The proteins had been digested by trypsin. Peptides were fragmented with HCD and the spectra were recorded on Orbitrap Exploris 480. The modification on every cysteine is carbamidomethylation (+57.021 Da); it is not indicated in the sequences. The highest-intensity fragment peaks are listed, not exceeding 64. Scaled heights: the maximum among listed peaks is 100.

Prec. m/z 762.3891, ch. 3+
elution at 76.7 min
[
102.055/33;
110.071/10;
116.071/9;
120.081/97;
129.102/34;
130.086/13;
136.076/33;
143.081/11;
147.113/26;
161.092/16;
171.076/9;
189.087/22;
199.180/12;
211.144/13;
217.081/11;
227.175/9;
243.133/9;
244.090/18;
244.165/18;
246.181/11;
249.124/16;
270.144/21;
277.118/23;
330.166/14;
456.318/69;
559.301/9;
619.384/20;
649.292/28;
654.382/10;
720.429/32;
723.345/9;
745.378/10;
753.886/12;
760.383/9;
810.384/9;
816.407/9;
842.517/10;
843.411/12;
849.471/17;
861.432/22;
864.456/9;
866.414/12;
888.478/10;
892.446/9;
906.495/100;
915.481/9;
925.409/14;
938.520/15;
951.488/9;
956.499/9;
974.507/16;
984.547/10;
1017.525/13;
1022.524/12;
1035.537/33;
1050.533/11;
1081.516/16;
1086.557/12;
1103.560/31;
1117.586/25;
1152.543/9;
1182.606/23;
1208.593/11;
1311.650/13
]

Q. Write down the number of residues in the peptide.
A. Residue count: 20.

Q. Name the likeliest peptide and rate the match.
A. STVNTKETIEFEGETYPLVK
Assignment confidence: very strong

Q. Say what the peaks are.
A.
147.113 y1
246.181 y2
456.318 y4
619.384 y5
720.429 y6
849.471 y7
906.495 y8
1035.537 y9
1182.606 y10
1311.650 y11
189.087 b2
760.383 b7
861.432 b8
974.507 b9
1103.560 b10
129.102 y1-18
130.086 y1-17
888.478 y8-18
1017.525 y9-18
171.076 b2-18
270.144 b3-18
956.499 b9-18
161.092 a2
211.144 internal-PL
243.133 internal-IE
249.124 internal-EF-28
277.118 internal-EF
102.055 E immonium
120.081 F immonium
136.076 Y immonium